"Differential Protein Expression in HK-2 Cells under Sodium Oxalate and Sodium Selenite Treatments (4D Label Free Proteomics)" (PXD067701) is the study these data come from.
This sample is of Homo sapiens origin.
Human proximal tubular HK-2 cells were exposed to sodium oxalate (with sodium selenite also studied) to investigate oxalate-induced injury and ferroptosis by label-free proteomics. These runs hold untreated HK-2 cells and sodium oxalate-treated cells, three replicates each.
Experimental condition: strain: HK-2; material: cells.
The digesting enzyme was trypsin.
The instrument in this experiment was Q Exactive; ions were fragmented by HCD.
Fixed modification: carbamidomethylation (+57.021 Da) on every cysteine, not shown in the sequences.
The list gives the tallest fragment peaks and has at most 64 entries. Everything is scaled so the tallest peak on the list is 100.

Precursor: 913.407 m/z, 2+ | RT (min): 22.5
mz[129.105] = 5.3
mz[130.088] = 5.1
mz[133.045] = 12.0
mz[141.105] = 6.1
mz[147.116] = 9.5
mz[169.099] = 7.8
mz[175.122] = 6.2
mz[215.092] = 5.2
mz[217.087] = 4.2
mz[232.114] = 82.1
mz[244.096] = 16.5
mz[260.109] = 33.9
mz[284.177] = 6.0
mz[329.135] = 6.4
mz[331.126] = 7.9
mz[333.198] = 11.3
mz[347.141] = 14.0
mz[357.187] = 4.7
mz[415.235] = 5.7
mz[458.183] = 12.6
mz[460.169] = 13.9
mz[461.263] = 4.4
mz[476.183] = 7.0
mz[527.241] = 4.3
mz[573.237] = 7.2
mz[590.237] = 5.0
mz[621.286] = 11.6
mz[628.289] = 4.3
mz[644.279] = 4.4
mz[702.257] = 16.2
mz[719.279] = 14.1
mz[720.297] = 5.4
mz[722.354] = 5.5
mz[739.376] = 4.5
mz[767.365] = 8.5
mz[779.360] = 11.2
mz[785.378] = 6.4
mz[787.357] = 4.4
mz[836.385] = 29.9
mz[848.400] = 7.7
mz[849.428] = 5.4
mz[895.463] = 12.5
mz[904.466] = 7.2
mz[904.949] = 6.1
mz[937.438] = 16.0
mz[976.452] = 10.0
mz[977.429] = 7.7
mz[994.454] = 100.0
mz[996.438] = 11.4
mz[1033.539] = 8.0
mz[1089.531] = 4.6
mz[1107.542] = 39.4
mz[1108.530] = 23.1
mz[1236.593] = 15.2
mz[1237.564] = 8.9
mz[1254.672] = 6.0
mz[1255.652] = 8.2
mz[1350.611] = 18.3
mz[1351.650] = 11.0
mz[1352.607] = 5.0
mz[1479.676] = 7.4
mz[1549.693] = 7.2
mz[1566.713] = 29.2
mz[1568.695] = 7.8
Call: CVSENEIGTGGTCQWK
Match probability: 99%
Modifications: only the fixed ones | Formula: C74H116N22O28S2 | Monoisotopic mass: 1824.7771 Da | Share of listed intensity explained: 69% | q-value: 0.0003 | Neutral mass: 1824.799 Da | Stretches of unproven order: C1-V2, G11-T12
Peak assignments: y(1) +K (147.116), y(2) +W (333.198), y(3) +Q (461.263), y(4) +C (621.286), y(6) +GT (779.360), y(7) +G (836.385), y(8) +T (937.438), y(9) +G (994.454), y(10) +I (1107.542), y(11) +E (1236.593), y(12) +N (1350.611), y(13) +E (1479.676), y(14) +S (1566.713), b(2) +CV (260.109), b(3) +S (347.141), b(4) +E (476.183), b(5) +N (590.237), b(6) +E (719.279), y(1)-H2O (129.105), y(1)-NH3 (130.088), y(9)-H2O (976.452), y(9)-NH3 (977.429), y(10)-H2O (1089.531), y(14)-NH3 (1549.693), b(3)-H2O (329.135), b(4)-H2O (458.183), b(6)-NH3 (702.257), a(1) (133.045), a(2) (232.114), internal-EN (244.096)